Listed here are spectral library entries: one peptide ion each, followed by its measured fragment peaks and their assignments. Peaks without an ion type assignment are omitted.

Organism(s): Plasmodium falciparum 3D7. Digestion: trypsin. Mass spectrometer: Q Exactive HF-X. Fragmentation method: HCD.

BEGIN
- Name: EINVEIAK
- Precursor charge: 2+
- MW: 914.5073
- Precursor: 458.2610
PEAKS
    86.097(100.0%) [imm. L/I]
    215.140(21.8%) [a2]
    72.082(20.9%) [imm. V]
    129.103(20.8%) [y1-H2O]
    218.150(12.9%) [y2]
    460.279(11.5%) [y4]
    673.390(10.9%) [y6]
    147.113(10.8%) [y1]
    339.167(9.8%) [b3-H2O]
    84.082(9.7%) [imm. K-NH3]
    102.056(9.7%) [a1]
    331.236(5.0%) [y3]
    559.349(4.9%) [y5]
    84.045(4.8%) [imm. E-H2O]
    87.056(4.2%) [imm. N]
    343.162(4.1%) [int(NVE)]
    442.265(4.0%) [y4-H2O]
    656.361(1.9%) [y6-NH3]
END
Match probability: 0.99

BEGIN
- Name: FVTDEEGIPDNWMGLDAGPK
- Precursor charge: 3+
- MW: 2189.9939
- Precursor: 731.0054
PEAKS
    657.358(100.0%) [y7]
    788.399(69.7%) [y8]
    159.092(56.2%) [imm. W]
    372.226(32.2%) [y4]
    219.150(32.0%) [a2]
    327.131(31.9%) [int(PDN)]
    1300.599(18.6%) [y12]
    213.086(16.1%) [int(PD)]
    301.187(15.1%) [y3]
    244.167(13.6%) [y2]
    247.145(12.7%) [b2]
    891.405(11.8%) [b8]
    650.804(10.9%) [y12^2]
    1088.517(10.9%) [y10]
    778.321(10.3%) [b7]
    974.470(10.2%) [y9]
    513.211(8.7%) [int(PDNW)]
    600.334(8.7%) [y6]
    863.411(7.8%) [a8]
    1203.543(7.4%) [y11]
    487.252(7.3%) [y5]
    1283.571(7.1%) [y12-NH3]
    873.397(7.0%) [b8-H2O]
    185.094(6.9%) [int(PD-CO)]
    201.124(6.4%) [int(VT)]
    383.191(5.8%) [int(GIPD)]
    346.126(5.7%) [int(TDE)]
    642.289(5.4%) [y12-NH3^2]
    431.139(4.1%) [int(DEEG)]
    463.219(3.8%) [b4]
END
Match probability: 0.99

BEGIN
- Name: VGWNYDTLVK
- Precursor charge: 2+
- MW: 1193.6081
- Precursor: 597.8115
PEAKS
    159.092(100.0%) [imm. W]
    136.076(51.0%) [imm. Y]
    86.097(46.4%) [imm. L/I]
    852.449(40.1%) [y7]
    147.113(29.6%) [y1]
    1095.546(29.1%) [y9]
    738.406(19.6%) [y6]
    244.109(18.6%) [int(GW)]
    129.103(17.5%) [a2]
    157.098(16.1%) [b2]
    575.344(14.2%) [y5]
    460.314(14.2%) [y4]
    246.182(11.7%) [y2]
    216.114(11.5%) [int(GW-CO)]
    213.160(8.7%) [int(LV)]
    1038.534(7.4%) [y8]
    84.081(6.2%) [imm. K-NH3]
    343.179(5.7%) [b3]
    835.430(5.4%) [y7-NH3]
    87.056(5.0%) [imm. N]
    359.267(4.9%) [y3]
    301.129(4.4%) [int(WN)]
    511.255(3.2%) [y8-NH3^2]
    494.188(3.1%) [int(NYDT)]
    493.228(2.8%) [int(YDTL)]
END
Match probability: 0.99